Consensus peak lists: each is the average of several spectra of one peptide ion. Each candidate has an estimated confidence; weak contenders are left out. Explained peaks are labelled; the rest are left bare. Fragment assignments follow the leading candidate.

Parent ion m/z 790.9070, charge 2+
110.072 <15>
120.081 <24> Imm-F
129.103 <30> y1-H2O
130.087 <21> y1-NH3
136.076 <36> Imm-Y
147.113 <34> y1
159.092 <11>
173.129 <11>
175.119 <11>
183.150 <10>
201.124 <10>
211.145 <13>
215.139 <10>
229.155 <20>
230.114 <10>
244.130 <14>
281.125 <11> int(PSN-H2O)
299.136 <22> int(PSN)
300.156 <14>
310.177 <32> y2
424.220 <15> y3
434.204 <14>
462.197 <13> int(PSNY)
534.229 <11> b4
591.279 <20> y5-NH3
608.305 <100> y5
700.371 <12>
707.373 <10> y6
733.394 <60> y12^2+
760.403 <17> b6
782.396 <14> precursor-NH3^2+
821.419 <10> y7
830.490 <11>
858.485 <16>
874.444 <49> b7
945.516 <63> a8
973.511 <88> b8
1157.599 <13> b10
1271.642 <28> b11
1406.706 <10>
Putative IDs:
#1 DFRDLLNVPSNYK	high
Modified residues: none; Formula: C71H109N19O22; Theoretical neutral mass: 1579.7995 Da; Explained intensity: 77%; Bond coverage: 8 of 12; Protein: Phosphoserine aminotransferase (serC, P23721); Location: 56-68; Order taken from the database: F2-D4, P9-S10

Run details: Sample source (organism): Escherichia coli. Ion dissociation was performed by HCD.